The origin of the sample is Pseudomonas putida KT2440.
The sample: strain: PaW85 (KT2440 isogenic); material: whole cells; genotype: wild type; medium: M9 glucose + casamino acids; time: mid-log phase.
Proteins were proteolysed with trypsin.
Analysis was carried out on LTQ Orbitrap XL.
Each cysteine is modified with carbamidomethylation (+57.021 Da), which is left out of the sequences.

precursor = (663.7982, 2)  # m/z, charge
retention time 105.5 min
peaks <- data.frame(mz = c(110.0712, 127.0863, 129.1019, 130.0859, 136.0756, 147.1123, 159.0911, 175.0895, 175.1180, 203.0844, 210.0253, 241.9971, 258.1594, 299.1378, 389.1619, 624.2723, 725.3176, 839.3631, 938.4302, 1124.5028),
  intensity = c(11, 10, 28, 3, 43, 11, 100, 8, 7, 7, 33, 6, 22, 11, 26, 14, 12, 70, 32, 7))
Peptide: AMWVNTSAGSM[+15.9949]R
Confidence in the match: toss-up
Other contenders: AMWVNTSSGAM[+15.9949]R (long shot); AMWVNTSSGSMR (long shot)
More than one peptide fits the precursor and some of the fragments.
Annotated peaks for the first candidate: 175.12 (y1+ +R), 624.27 (y6+), 725.32 (y7+ +T), 839.36 (y8+ +N), 938.43 (y9+ +V), 1124.50 (y10+ +W), 203.08 (b2+ +AM), 389.16 (b3+ +W), 175.09 (a2+), 159.09 (Imm-W)